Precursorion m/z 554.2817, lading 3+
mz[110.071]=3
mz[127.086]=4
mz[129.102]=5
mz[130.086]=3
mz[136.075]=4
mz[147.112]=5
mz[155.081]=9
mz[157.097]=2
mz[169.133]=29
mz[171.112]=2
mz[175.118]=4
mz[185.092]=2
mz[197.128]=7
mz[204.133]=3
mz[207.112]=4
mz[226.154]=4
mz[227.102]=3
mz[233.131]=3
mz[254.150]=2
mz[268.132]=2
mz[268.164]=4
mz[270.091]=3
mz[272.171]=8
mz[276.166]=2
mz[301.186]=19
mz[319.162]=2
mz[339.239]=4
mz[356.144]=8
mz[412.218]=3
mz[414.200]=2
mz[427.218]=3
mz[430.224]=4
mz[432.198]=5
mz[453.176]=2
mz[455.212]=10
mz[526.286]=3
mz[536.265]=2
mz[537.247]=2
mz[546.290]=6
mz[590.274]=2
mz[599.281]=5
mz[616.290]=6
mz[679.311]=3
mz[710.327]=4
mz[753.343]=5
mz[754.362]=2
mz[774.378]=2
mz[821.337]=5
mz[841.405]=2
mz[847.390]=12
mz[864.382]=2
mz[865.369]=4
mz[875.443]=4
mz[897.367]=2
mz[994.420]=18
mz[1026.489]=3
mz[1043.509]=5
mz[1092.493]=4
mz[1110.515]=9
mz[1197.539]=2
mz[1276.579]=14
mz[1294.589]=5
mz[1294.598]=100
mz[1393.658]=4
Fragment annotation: 147.112 [y1+], 204.133 [y2+], 301.186 [y3+], 430.224 [y4+], 616.290 [y6+], 753.343 [y7+], 1110.515 [y10+], 1197.539 [y11+], 599.281 [y11++], 1294.598 [y12+], 1393.658 [y13+], 774.378 [y15++], 171.112 [b2+], 268.164 [b3+], 129.102 [y1-H2O+], 130.086 [y1-NH3+], 412.218 [y4-H2O+], 864.382 [y8-NH3+], 432.198 [y8-H2O++], 1092.493 [y10-H2O+], 590.274 [y11-H2O++], 1276.579 [y12-H2O+], 127.086 [internal-GP-CO], 155.081 [internal-GP], 157.097 [internal-PS-CO], 169.133 [internal-PV-CO], 185.092 [internal-PS], 197.128 [internal-PV], 227.102 [internal-EP], 254.150 [internal-GPV], 356.144 [internal-EEP], 414.200 [internal-PSTQ], 679.311 [internal-PSTQQH], 110.071 [imm(H)]
Candidate: LGPVPSTQQHGEEPGK (confidence 99%)
Modified residues: none | Monoisotopic mass: 1659.8216 Da | Matched intensity: 68% | Bonds covered: 12 of 15 | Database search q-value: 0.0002 | Precursor neutral mass: 1659.823 Da | Residues whose order the peaks leave open: T7-Q9, G11-E12

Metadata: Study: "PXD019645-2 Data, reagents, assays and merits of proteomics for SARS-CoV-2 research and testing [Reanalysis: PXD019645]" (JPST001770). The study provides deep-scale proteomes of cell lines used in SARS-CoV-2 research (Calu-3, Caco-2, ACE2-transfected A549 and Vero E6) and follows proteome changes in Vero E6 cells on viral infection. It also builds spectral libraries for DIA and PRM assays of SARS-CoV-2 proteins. Digestion of the proteins employed trypsin. These spectra were measured on Orbitrap Fusion Lumos.